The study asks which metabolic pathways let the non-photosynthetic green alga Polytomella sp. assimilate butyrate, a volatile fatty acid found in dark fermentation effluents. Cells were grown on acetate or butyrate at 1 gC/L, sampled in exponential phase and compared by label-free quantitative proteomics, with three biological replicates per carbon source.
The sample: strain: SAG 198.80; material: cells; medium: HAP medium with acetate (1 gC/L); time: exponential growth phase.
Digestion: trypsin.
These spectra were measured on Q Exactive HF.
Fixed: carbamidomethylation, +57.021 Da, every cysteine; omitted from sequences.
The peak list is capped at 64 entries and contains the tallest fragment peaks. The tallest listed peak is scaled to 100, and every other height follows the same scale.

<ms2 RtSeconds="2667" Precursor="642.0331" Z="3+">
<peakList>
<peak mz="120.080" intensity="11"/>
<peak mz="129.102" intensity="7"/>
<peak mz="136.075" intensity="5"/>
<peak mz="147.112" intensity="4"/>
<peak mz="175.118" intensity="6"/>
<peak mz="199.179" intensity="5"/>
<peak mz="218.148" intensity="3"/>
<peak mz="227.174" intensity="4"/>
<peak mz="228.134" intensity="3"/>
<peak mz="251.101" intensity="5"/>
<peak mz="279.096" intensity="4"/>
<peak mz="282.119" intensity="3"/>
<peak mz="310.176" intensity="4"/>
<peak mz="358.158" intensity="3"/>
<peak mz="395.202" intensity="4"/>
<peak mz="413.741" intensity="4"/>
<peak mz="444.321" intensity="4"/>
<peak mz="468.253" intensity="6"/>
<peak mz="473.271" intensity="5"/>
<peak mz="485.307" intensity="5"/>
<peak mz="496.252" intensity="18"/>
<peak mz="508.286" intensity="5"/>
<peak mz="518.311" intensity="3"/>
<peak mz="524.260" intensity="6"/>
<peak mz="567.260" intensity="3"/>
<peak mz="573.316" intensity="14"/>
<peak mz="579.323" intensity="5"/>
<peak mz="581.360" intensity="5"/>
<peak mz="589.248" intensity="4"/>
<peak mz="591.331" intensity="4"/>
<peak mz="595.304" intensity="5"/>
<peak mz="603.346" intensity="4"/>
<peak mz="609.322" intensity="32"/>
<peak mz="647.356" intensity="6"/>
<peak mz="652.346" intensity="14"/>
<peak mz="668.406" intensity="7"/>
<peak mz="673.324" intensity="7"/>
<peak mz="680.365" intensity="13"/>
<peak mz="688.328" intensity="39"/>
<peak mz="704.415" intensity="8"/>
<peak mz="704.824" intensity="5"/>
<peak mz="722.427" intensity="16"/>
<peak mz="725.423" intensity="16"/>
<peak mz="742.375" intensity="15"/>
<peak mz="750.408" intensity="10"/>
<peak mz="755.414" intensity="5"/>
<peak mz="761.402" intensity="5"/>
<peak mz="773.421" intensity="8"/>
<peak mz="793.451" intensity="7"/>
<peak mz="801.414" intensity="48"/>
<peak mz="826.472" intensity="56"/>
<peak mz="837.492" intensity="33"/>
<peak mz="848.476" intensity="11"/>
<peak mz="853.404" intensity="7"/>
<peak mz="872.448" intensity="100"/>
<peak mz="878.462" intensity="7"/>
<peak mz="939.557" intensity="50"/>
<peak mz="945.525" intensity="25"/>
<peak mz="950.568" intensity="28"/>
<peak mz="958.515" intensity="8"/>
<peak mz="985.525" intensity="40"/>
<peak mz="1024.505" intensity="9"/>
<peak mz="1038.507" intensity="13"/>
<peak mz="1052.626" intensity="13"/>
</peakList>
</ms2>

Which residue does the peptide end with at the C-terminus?
Lysine, symbol K.

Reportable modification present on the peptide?
No, nothing to report.

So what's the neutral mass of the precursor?
Neutral mass = 3 × (m/z − 1.00728) = 1923.077 Da.

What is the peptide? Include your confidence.
KAMLEDIAILTGSHLIAK
Certainty: confident, 99%

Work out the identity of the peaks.
mz,ion
129.10,y1-H2O
147.11,y1
199.18,int IL-CO
218.15,y2
227.17,int IL
282.12,int GSH
358.16,int LED
395.20,int GSHL
413.74,y8^2
444.32,y4
518.31,y10-NH3^2
591.33,b11-H2O^2
668.41,y6
688.33,b6
725.42,y7
773.42,a7
801.41,b7
826.47,y8
872.45,b8
939.56,y9
985.53,b9
1052.63,y10

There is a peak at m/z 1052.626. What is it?
The ion at m/z 1052.626 is y10, corresponding to the last 10 residues (ILTGSHLIAK), charge 1+.